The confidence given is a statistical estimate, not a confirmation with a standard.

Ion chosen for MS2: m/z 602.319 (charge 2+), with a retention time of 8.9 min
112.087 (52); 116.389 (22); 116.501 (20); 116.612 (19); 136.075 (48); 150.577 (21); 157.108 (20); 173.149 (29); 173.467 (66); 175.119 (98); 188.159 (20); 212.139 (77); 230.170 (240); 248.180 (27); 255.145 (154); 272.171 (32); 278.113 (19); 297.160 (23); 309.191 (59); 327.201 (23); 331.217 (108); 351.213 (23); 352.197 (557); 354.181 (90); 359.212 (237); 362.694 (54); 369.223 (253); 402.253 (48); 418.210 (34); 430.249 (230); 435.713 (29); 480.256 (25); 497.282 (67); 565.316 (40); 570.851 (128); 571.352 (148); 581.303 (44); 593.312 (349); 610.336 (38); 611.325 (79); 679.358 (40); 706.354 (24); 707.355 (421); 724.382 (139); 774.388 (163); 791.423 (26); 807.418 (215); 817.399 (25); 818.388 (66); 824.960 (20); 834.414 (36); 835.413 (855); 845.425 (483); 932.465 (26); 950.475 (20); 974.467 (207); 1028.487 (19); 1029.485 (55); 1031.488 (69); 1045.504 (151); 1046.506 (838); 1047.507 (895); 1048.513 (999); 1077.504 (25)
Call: (tmt)-EAYNQPPR (confidence 0.99)
PTMs: a TMT 6/10/11-plex tag on the N-terminus; Elemental formula: C50[13C]4H83N14[15N]O16; Bond coverage: 7 of 7; Measured neutral mass: 1202.623 Da
Annotation:
835.413	b_5
352.197	y_3-17
845.425	y_7
707.355	b_4
593.312	b_3
369.223	y_3
230.170	whole tag
359.212	b_1
430.249	b_2
807.418	a_5
774.388	y_6
255.145	y_2-17
331.217	a_1
175.119	y_1
611.325	y_5
497.282	y_4
818.388	b_5-17
112.087	immonium R-17
136.075	immonium Y
402.253	a_2
565.316	a_3
679.358	a_4
272.171	y_2
932.465	b_6
817.399	b_5-18
480.256	y_4-17
351.213	y_3-18
157.108	y_1-18
278.113	int YN

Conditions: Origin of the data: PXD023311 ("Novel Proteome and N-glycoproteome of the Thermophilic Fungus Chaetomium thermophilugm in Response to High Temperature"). The sample was taken from Thermochaetoides thermophila. Recorded for this sample: strain: CGMCC 3.17990; material: mycelium; medium: CCM medium; time: 3 days growth; temperature: 30, 50 and 55 °C mixed in one TMT set; fraction: 9. Proteolysis: trypsin. Note that the data were acquired on Q Exactive Plus with HCD fragmentation.